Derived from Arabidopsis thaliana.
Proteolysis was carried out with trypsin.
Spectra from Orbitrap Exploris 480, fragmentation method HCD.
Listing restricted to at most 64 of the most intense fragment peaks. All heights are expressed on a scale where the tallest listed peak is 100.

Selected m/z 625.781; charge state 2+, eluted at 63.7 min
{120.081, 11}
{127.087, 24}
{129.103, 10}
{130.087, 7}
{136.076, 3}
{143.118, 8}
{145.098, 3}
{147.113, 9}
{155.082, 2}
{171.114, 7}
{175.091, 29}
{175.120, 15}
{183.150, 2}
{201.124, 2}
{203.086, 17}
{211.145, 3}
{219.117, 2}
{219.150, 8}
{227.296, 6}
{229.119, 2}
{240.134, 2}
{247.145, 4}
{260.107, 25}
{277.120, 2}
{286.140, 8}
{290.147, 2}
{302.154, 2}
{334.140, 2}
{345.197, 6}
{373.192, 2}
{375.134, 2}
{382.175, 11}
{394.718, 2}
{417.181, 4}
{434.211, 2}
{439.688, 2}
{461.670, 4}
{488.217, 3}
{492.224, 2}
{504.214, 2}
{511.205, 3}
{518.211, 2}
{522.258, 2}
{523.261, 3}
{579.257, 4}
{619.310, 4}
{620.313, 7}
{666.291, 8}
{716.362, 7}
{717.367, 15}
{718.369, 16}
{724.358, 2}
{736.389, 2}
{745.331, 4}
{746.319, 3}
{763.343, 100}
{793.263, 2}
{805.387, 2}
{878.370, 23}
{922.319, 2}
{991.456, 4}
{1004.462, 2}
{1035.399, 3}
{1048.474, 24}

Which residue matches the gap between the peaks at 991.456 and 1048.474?
It works out to 57.018, which fits glycine (G) (residue mass 57.021).

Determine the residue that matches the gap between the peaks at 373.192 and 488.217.
The gap amounts to 115.025; the matching residue is aspartate (D) at residue mass 115.027.

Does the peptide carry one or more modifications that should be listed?
The answer is no.

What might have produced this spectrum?
AMGLDPSSAMDR (99%)

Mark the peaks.
143.118 (internal-GL-CO); 171.114 (internal-GL); 175.091 (a2); 175.120 (y1); 201.124 (internal-LD-CO); 203.086 (b2); 229.119 (internal-LD); 260.107 (b3); 286.140 (internal-GLD); 290.147 (y2); 302.154 (internal-MGL); 345.197 (a4); 373.192 (b4); 382.175 (y7 2+); 417.181 (internal-MGLD); 439.688 (y8 2+); 488.217 (b5); 492.224 (y4); 579.257 (y5); 666.291 (y6); 745.331 (y7-H2O); 746.319 (y7-NH3); 763.343 (y7); 878.370 (y8); 991.456 (y9); 1048.474 (y10)

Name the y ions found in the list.
y1, y2, y4, y5, y6, y7, y8, y9 and y10.

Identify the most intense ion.
The ion observed at m/z 763.343 is y7. It represents the last 7 residues (PSSAMDR), charge 1+.